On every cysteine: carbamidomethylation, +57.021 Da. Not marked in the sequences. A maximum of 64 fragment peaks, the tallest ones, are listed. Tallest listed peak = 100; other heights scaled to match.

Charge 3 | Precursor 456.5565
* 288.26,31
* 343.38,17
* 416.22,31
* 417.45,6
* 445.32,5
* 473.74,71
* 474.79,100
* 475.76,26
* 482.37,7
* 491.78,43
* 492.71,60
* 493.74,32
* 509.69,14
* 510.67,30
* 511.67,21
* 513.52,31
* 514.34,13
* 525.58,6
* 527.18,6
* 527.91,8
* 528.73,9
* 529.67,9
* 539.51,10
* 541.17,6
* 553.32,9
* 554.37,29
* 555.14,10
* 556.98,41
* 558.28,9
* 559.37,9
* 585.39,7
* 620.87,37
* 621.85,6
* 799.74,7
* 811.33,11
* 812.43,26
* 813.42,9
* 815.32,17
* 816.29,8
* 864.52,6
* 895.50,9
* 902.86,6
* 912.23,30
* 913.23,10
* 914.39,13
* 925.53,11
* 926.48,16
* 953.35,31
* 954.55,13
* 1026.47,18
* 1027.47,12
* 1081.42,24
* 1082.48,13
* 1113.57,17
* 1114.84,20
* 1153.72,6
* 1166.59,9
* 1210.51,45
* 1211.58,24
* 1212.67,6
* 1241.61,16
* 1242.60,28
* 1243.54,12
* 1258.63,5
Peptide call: (-17.03)-QQSTLEEHKER
Est. probability: 0.99
PTMs: cyclisation to pyroglutamate on the N-terminus
Chemical formula: C56H90N18O22
Calculated mass: 1366.6477 Da
Precursor error: -0.0 ppm
Bonds covered: 8 of 10
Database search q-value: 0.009
Taxon: Mus musculus
Precursor neutral mass: 1366.648 Da
Annotated peaks: 288.26 [z2], 416.22 [z3], 513.52 [z8++], 553.32 [z4], 556.98 [z9++], 558.28 [c5], 620.87 [z10++], 811.33 [z6], 816.29 [c7], 953.35 [c8], 1081.42 [c9], 1210.51 [c10]

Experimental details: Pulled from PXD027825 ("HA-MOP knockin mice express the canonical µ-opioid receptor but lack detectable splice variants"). The analysed material came from Mus musculus. The sample: material: brain HA immunoprecipitate, HA-MOP gel band; genotype: HA-MOP knock-in (HA-tagged Oprm1); treatment: etonitazene; dose: 30 µg/kg i.p; time: 30 min; extract: anti-HA immunoprecipitation, in-gel tryptic digest. The proteins had been digested by trypsin. Acquired on LTQ Orbitrap Velos with ETD. Low-resolution MS/MS; allow 0.5 m/z on fragment masses.